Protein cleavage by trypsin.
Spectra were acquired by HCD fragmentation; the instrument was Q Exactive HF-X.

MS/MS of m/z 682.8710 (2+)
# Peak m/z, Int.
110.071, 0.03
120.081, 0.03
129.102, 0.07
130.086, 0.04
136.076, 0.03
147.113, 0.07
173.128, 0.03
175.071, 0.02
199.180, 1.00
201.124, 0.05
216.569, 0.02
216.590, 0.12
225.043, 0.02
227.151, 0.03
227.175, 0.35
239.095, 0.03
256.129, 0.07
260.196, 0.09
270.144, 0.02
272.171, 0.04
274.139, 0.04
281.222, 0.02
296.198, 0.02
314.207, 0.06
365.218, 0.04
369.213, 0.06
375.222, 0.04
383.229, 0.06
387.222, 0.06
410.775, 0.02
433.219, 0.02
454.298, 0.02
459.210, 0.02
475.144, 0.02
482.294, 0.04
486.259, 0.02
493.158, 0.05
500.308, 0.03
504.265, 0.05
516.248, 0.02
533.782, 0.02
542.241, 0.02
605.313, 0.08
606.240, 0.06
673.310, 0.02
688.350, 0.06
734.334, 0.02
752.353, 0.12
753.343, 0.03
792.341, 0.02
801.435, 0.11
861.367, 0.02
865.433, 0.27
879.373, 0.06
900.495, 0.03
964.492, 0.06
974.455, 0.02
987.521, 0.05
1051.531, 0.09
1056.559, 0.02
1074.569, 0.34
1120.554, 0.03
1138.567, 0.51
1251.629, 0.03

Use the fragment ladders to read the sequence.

For precursor m/z 682.8710 and charge 2+: neutral mass 1363.727 Da.

y series from the C-terminal end, starting value H2O + H+ (19.018):
y1 147.113: +128.095 = K
y2 260.196: +113.083 = L/I
y3 375.222: +115.026 = D
y4 504.265: +129.043 = E
y5 605.313: +101.048 = T
y6 752.353: +147.040 = M(+15.99)
y7 865.433: +113.080 = L/I
y8 964.492: +99.059 = V
y9 1051.531: +87.039 = S
y10 1138.567: +87.036 = S
Last y ion to MH+: 226.17 = tentatively L/I + L/I

Take a proton (1.007) as the start and read the b series from the N-terminus:
b2 227.175: +226.168 = tentatively L/I + L/I
b3 314.207: +87.032 = S
b5 500.308: +186.101 = a gap (could be S + V, in either order)

These singly charged ions give only part of the sequence: <226.168>SSVLM(+15.99)TEDLK. L is written for L/I.

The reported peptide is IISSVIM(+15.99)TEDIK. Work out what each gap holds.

II accounts for the 226.168 gap (calc. 226.168).
The peptide's calculated mass is 1363.727 Da.

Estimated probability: 99%
Peak assignments: 129.102: y1-H2O+, 130.086: y1-NH3+, 147.113: y1+, 173.128: int. IS-CO, 175.071: int. SS, 199.180: a2+, 201.124: int. IS, 227.175: b2+, 256.129: int. SSV-H2O, 260.196: y2+, 274.139: int. SSV, 296.198: b3-H2O+, 314.207: b3+, 375.222: y3+, 383.229: b4-H2O+, 387.222: int. ISSV, 433.219: y7++, 459.210: int. TEDI, 482.294: b5-H2O+, 486.259: y4-H2O+, 493.158: int. M(+15.99)TED, 500.308: b5+, 504.265: y4+, 605.313: y5+, 688.350: y6-CH4SO+, 734.334: y6-H2O+, 752.353: y6+, 801.435: y7-CH4SO+, 865.433: y7+, 964.492: y8+, 1051.531: y9+, 1074.569: y10-CH4SO+, 1120.554: y10-H2O+, 1138.567: y10+